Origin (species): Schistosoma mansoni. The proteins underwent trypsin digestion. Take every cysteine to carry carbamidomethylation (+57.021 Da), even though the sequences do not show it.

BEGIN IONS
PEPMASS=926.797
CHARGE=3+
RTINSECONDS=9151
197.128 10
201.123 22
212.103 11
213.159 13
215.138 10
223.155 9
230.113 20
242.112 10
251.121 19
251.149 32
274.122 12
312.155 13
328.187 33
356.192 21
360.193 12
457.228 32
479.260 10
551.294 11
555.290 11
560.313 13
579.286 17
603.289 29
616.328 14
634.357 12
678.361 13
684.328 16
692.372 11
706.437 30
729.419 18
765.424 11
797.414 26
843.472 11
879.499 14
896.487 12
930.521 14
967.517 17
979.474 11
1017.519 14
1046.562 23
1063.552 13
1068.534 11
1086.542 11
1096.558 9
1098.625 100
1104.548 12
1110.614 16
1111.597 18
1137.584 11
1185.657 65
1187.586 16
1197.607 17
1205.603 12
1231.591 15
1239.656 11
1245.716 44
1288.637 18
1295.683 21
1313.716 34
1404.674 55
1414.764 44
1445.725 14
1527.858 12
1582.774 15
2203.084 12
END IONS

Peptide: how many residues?
27 residues.

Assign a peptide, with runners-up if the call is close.
- KALTSDIGGSSSTTQFTEAVLEQAHIS | 0.99

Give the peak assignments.
201.123 is y2-H2O; 356.192 is y3; 457.228 is b10-NH3 2+; 555.290 is y5; 616.328 is b6; 684.328 is y6; 729.419 is b7; 797.414 is y7; 896.487 is y8; 967.517 is y9; 1017.519 is b11; 1086.542 is b12-H2O; 1096.558 is y10; 1104.548 is b12; 1187.586 is b13-H2O; 1197.607 is y11; 1205.603 is b13; 1288.637 is b14-H2O

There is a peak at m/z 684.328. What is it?
What appears at m/z 684.328 is y6, namely the last 6 residues (EQAHIS), charge 1+.

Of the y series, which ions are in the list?
y3, y5, y6, y7, y8, y9, y10 and y11.